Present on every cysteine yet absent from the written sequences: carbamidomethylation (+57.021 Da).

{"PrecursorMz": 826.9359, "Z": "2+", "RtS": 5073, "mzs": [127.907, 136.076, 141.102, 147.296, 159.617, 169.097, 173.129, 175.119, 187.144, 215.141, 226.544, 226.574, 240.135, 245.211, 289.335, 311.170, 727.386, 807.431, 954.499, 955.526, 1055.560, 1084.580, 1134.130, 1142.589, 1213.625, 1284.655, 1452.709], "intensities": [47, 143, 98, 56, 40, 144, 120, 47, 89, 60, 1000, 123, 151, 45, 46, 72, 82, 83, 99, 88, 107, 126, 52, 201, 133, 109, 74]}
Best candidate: SIPAAASTFAAFELTR - 0.90
Chemical formula: C75H117N19O23
Calculated mass: 1651.8570 Da
Mass error: +0.2 ppm
Explained intensity: 33%
Fragment ions: 173.129 (a2), 175.119 (y1), 240.135 (int PAA), 311.170 (int PAAA), 807.431 (y7), 954.499 (y8), 1055.560 (y9), 1142.589 (y10), 1213.625 (y11), 1284.655 (y12)

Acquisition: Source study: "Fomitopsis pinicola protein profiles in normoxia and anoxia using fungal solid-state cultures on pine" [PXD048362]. The sample under study is from Fomitopsis pinicola. Proteolysis was carried out with trypsin. The peptides were measured on Orbitrap Exploris 480.